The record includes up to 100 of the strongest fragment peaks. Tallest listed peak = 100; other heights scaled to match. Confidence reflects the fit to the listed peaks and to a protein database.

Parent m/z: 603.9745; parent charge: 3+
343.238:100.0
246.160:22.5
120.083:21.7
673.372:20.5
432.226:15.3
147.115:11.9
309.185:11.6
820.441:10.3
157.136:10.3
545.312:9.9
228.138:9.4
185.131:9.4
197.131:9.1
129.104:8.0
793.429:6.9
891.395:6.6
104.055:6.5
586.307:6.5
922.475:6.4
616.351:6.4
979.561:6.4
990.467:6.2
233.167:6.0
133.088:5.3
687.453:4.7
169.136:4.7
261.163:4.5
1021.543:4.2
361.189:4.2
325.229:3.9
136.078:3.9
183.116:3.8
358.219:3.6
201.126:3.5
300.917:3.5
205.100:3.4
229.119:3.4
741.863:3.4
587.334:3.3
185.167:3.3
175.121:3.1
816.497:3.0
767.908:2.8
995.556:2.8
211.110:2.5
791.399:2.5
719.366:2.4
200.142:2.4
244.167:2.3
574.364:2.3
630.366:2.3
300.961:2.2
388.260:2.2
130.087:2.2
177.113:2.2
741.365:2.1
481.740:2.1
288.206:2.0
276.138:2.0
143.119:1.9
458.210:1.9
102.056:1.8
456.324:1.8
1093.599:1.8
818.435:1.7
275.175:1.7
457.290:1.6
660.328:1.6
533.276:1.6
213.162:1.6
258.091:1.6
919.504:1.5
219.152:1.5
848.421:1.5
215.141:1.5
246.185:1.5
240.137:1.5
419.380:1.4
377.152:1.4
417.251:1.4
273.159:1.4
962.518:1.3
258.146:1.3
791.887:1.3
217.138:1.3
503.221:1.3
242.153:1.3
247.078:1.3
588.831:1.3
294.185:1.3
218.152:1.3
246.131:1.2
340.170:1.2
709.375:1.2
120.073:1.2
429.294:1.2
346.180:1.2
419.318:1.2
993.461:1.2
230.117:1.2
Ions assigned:
- y(1), 175.121
- y(2), 246.160
- y(3), 361.189
- y(4), 432.226
- y(5), 545.312
- y(5)++, 273.159
- y(6), 616.351
- y(7), 673.372
- y(8), 820.441
- y(9), 919.504
- y(11)++, 588.831
- y(14)++, 767.908
- b(4), 377.152
- b(8), 891.395
- b(9), 990.467
- b(3)-H2O, 258.091
- internal GAI, 242.153
- internal FGA, 276.138
- immonium E, 102.056
- immonium M, 104.055
- immonium F, 120.083
Candidate peptides:
- GSMTQEKEVFGAIADAR (99%)
Calculated mass: 1808.8727 Da | Precursor error: +16.0 ppm | Intensity explained: 30% | Backbone bonds with an ion: 12 of 16 | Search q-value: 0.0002 | Protein match: LemA family protein (RAK27_04945, A0AAW9JR53) | Protein positions: 63-79 | Precursor neutral mass: 1808.902 Da | Residues the ladder does not order: G1-M3, Q5-E6, K7-E8

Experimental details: Sample details: material: bacterial cells; medium: meat simulation medium; time: exponential growth phase. Digestion enzyme: trypsin. Acquired on Q Exactive HF-X with HCD.